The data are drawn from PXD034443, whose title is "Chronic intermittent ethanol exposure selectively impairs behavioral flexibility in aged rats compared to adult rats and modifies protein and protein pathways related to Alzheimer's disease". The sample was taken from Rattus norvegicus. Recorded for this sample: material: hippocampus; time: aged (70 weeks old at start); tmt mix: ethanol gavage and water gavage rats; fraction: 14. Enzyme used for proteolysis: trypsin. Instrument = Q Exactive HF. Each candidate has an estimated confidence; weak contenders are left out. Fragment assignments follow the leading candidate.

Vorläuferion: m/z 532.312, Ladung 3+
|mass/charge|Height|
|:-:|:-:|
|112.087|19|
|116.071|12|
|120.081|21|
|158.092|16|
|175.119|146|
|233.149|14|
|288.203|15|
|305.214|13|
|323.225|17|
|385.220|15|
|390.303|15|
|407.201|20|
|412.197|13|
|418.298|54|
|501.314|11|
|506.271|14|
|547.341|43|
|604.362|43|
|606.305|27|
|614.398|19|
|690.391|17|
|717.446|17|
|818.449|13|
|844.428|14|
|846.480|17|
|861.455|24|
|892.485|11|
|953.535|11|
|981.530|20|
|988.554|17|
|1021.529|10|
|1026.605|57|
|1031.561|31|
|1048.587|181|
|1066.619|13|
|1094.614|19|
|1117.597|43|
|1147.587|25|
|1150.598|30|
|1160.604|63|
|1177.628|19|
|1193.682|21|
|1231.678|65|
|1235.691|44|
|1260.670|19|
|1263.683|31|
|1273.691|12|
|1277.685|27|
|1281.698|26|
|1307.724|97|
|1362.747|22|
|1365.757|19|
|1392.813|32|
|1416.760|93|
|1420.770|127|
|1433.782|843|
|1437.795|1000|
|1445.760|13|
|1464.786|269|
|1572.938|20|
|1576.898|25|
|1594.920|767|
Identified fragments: none made
Peptide call: no peptide assigned